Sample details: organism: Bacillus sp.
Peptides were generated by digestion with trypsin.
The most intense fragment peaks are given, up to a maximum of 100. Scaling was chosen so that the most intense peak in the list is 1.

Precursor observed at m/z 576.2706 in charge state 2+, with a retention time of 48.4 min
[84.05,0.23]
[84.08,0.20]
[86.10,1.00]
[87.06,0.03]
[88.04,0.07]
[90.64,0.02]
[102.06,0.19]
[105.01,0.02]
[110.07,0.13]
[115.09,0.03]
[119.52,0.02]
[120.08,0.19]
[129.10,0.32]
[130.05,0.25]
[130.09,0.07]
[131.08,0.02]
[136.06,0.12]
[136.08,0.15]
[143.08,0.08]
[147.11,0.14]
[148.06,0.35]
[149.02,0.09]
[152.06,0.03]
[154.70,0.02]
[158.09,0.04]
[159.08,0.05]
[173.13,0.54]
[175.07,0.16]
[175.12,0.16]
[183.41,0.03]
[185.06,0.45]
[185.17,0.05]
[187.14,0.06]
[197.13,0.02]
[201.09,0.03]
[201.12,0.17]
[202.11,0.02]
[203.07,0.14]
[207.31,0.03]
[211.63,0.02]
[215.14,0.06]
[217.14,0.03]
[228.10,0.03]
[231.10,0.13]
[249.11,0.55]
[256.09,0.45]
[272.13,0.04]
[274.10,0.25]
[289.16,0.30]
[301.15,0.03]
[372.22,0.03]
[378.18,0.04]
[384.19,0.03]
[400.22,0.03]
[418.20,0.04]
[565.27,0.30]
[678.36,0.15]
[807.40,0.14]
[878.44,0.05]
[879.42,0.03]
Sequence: DSAAELFENR (confident)
Share of listed intensity explained: 54%; Backbone bonds with an ion: 8 of 9; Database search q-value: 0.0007; Measured neutral mass: 1150.527 Da
Interpreted peaks: Imm-E-H2O (84.05); Imm-L/I (86.10); Imm-N (87.06); a1 (88.04); Imm-E (102.06); int AA-CO (115.09); Imm-F (120.08); int SA-CO (131.08); int AA (143.08); y1-NH3 (158.09); int SA (159.08); a2 (175.07); y1 (175.12); b2-H2O (185.06); int AE (201.09); b2 (203.07); b3-H2O (256.09); y2-NH3 (272.13); b3 (274.10); y2 (289.16); y3 (418.20); y4 (565.27); y5 (678.36); y6 (807.40); y7 (878.44)